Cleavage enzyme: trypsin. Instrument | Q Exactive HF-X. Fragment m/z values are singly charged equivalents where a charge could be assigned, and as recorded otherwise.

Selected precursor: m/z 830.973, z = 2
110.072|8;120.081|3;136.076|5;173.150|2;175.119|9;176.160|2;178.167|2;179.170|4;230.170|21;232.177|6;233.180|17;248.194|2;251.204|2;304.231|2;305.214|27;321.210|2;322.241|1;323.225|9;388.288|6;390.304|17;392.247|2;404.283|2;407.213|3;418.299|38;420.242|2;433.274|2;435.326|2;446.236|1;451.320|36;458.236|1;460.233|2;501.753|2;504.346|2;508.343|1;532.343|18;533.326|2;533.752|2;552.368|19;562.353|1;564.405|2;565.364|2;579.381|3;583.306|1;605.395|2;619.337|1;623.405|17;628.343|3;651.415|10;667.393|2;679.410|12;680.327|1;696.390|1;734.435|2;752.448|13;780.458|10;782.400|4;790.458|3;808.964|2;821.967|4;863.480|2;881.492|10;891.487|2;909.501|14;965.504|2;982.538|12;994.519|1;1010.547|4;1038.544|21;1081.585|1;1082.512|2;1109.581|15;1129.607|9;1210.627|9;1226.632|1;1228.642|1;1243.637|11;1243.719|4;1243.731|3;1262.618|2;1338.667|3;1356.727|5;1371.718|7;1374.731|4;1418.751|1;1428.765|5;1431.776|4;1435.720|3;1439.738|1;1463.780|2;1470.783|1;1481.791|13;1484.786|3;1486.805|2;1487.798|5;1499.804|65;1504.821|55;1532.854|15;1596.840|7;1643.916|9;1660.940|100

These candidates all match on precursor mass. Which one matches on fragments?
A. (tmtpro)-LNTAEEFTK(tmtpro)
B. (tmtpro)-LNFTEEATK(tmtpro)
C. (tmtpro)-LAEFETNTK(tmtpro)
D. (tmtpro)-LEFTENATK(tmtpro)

The answer is B.

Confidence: secure
Annotation:
120.081  F immonium
305.214  cleaved tag
390.304  a1
418.299  b1
451.320  y1
504.346  a2
532.343  b2
552.368  y2
605.395  y3-18
623.405  y3
651.415  a3
679.410  b3
734.435  y4-18
752.448  y4
780.458  b4
821.967  p-18^2+
863.480  y5-18
881.492  y5
891.487  b5-18
909.501  b5
965.504  y6-17
982.538  y6
1010.547  a6
1038.544  b6
1081.585  a7
1109.581  b7
1129.607  y7
1210.627  b8
1226.632  y8-17
1660.940  p